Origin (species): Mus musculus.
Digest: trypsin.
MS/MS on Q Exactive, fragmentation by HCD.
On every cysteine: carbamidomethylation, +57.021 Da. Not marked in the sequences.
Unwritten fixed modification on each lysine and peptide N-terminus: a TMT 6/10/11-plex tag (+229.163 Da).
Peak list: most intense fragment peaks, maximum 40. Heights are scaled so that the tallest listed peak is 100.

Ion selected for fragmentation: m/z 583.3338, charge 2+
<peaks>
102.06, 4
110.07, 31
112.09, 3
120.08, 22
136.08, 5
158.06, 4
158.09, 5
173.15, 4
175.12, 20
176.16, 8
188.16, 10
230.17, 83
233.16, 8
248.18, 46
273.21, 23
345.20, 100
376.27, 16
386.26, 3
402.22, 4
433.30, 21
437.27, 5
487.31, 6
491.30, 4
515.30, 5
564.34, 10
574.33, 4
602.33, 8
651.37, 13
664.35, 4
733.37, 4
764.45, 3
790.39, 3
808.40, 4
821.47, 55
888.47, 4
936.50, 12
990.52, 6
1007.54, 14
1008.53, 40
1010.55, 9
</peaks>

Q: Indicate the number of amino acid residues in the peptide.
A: Residues: 7.

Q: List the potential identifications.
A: DGLSMGK
Certainty: 0.99

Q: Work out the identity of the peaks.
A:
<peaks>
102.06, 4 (?)
110.07, 31 (?)
112.09, 3 (?)
120.08, 22 (?)
136.08, 5 (?)
158.06, 4 (?)
158.09, 5 (?)
173.15, 4 (?)
175.12, 20 (?)
176.16, 8 (?)
188.16, 10 (?)
230.17, 83 (tag ion)
233.16, 8 (?)
248.18, 46 (?)
273.21, 23 (?)
345.20, 100 (b_1)
376.27, 16 (y_1)
386.26, 3 (?)
402.22, 4 (b_2)
433.30, 21 (y_2)
437.27, 5 (?)
487.31, 6 (a_3)
491.30, 4 (?)
515.30, 5 (b_3)
564.34, 10 (y_3)
574.33, 4 (precursor-H2O++)
602.33, 8 (b_4)
651.37, 13 (y_4)
664.35, 4 (?)
733.37, 4 (b_5)
764.45, 3 (y_5)
790.39, 3 (b_6)
808.40, 4 (?)
821.47, 55 (y_6)
888.47, 4 (?)
936.50, 12 (?)
990.52, 6 (?)
1007.54, 14 (?)
1008.53, 40 (?)
1010.55, 9 (?)
</peaks>